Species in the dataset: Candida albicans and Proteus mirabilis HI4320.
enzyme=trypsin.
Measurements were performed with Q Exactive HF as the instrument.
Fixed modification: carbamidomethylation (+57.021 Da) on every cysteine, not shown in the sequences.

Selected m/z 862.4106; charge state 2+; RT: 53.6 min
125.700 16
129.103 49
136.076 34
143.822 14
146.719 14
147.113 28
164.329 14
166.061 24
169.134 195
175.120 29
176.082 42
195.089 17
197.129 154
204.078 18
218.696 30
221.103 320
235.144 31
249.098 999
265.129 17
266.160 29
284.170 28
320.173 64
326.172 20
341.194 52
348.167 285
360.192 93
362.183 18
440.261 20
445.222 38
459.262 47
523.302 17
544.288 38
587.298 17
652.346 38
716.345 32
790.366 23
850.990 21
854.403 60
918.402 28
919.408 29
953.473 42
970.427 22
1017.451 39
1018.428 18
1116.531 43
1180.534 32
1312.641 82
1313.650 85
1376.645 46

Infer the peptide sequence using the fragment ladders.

Neutral precursor mass: 1722.807 Da, from m/z 862.4106 at charge 2+.

y-ion ladder, read starting at the C-terminus, from H2O plus a proton (19.018):
y1 147.113: +128.095 = K
y2 284.170: +137.057 = H
y3 341.194: +57.024 = G
y4 440.261: +99.067 = V
y5 587.298: +147.037 = M(+15.99)
y6 716.345: +129.047 = E
y8 918.402: +202.057 = a mass that would fit D + S
y10 1180.534: +262.132 = a mass that would fit V + Y
y12 1376.645: +196.111 = a mass that would fit P + V
From the last y ion to the whole peptide (MH+): 347.17 = residues left unassigned

b series, reading in from the N-terminus, initial value a proton (1.007):
b2 249.098: +248.091 = a mass that would fit M(+15.99) + T
b3 348.167: +99.069 = V
b4 445.222: +97.055 = P
b5 544.288: +99.066 = V

Partial sequence: <248.091>VPV<262.132><202.057>EM[+15.9949]VGHK.

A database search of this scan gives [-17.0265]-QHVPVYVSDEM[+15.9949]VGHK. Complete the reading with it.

[-17.0265]-QH weighs 248.091, for the gap of 248.091.
YV weighs 262.132, for the gap of 262.132.
SD weighs 202.059, for the gap of 202.057.
Whole peptide: calculated 1722.804 Da, measured 1722.807.

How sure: very strong, 99%
Explained peaks:
147.11: y1
284.17: y2
341.19: y3
440.26: y4
587.30: y5
716.35: y6
918.40: y8
1180.53: y10
1376.65: y12
249.10: b2
348.17: b3
445.22: b4
544.29: b5
129.10: y1-H2O
266.16: y2-H2O
523.30: y5-CH4SO
652.35: y6-CH4SO
854.40: y8-CH4SO
953.47: y9-CH4SO
1116.53: y10-CH4SO
221.10: a2
320.17: a3
169.13: internal VP-CO
195.09: internal GH
197.13: internal VP
360.19: internal PVY
459.26: internal VPVY
136.08: Y immonium
919.41: y8 M+1